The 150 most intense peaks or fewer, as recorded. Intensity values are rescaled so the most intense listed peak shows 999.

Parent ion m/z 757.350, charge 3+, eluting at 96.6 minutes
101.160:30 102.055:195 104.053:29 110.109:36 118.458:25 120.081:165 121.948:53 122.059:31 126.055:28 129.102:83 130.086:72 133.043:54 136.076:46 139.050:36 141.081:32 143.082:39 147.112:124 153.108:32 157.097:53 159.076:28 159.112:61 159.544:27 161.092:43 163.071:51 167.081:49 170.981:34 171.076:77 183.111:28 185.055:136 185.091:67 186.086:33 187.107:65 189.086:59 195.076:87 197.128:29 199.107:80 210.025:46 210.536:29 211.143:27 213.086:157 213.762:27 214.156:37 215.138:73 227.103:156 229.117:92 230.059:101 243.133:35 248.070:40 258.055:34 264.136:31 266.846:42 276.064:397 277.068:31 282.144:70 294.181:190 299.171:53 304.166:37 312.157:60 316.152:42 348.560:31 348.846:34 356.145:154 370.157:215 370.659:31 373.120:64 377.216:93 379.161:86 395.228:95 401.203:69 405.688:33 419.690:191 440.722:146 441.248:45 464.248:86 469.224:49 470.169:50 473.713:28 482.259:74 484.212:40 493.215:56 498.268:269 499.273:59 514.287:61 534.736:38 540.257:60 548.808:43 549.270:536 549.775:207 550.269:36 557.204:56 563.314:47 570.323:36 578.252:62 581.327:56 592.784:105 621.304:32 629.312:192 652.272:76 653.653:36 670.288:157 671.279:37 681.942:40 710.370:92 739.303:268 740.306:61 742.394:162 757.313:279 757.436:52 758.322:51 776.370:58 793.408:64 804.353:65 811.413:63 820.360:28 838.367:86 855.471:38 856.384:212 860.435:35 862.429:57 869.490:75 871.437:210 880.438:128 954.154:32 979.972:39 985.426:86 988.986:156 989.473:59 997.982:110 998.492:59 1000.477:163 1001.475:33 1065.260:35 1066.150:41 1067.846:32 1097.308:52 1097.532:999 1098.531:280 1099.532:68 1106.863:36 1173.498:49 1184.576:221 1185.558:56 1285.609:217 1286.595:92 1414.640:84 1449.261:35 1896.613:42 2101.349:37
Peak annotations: y1 +K (147.112), y2 +F (294.181), y3 +F (441.248), y4 +G (498.268), y5 +M (629.312), y6 +L (742.394), y7 +E (871.437), y8 +E (1000.477), y9 +P (1097.532), y9^2+ (549.270), y10^2+ +S (592.784), y11 +T (1285.609), y12 +E (1414.640), y18^2+ (997.982), b2 +C[Carbamidomethyl]D (276.064), b3 +P (373.120), b4 +P (470.169), b5 +S (557.204), b6 +L (670.288), b8 +SV (856.384), b9 +E (985.426), b11 +TS (1173.498), y1-H2O (129.102), y1-NH3 (130.086), y18-H2O^2+ (988.986), y18-NH3^2+ (989.473), b2-H2O (258.055), b6-H2O (652.272), b7-H2O (739.303), b8-H2O (838.367), a1 (133.043), a2 (248.070), int. PS-CO (157.097), int. SV-CO (159.112), int. TS-CO (161.092), int. PS-H2O (167.081), int. TS-H2O (171.076), int. PS (185.091), int. SV (187.107), int. TS (189.086), int. PE-CO (199.107), int. DP (213.086), int. EL-CO (215.138), int. PE (227.103), int. VE (229.117), int. EL (243.133), int. PPS-H2O (264.136), int. PPS (282.144), int. SVE (316.152), int. PEE (356.145), int. PPSL (395.228), int. PPSLS (482.259), int. PPSLSV (581.327), E immonium (102.055), M immonium (104.053), F immonium (120.081), b2 isotope (277.068), y4 isotope (499.273), y9^2+ isotope (549.775), b7-H2O isotope (740.306), y18^2+ isotope (998.492), y8 isotope (1001.475), y9 isotope (1098.531), y9 2nd isotope (1099.532)
Top candidate: C[Carbamidomethyl]DPPSLSVETSPEELMGFFK (confidence 99%)
Mods: carbamidomethylation on C1; Chemical formula: C100H152N22O34S2; Explained intensity: 63%; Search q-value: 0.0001; From protein: Pyruvate dehydrogenase E1 component subunit alpha (AXG93_2556s1140, A0A176VEE8); Residues: 57-76; Organism: Marchantia polymorpha; Neutral mass: 2269.028 Da

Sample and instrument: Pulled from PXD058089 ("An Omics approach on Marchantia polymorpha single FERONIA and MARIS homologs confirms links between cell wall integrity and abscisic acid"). The biological material was derived from Marchantia polymorpha. Experimental condition: run type: fraction series; material: thallus with rhizoids; pooled conditions: Tak-1, Tak-2, Mpfer-1, Mpmri-1; extract: strong cation exchange fractionation; fraction: SCX fraction 5. Proteolysis: trypsin. Recorded with HCD fragmentation (instrument: Q Exactive Plus).